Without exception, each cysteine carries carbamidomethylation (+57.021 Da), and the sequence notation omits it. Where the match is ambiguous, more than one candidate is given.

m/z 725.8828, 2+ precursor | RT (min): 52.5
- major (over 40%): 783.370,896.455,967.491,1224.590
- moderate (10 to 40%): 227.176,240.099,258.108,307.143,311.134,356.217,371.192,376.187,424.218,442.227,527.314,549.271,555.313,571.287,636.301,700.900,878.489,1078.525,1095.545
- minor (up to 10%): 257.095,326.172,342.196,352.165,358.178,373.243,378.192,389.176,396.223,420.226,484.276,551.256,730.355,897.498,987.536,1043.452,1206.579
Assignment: IIEQAIFSELCK [very high, 99%]
PTMs: only the fixed ones
Monoisotopic mass: 1449.7538 Da
Mass error: -1.9 ppm
Intensity explained: 72%
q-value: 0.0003
Residues the ladder does not order: C11-K12
Fragment matches: 227.176 b2 | 240.099 internal-EQ-H2O | 258.108 internal-EQ | 307.143 y2 | 356.217 b3 | 371.192 internal-IEQ | 420.226 y3 | 442.227 internal-IEQA | 484.276 b4 | 549.271 y4 | 555.313 b5 | 636.301 y5 | 783.370 y6 | 896.455 y7 | 967.491 y8 | 1078.525 y9-NH3 | 1095.545 y9 | 1206.579 y10-H2O | 1224.590 y10

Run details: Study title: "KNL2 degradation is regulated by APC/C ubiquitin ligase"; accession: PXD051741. Species: Arabidopsis thaliana. Digestion enzyme: trypsin. Mass spectrometer used: maXis.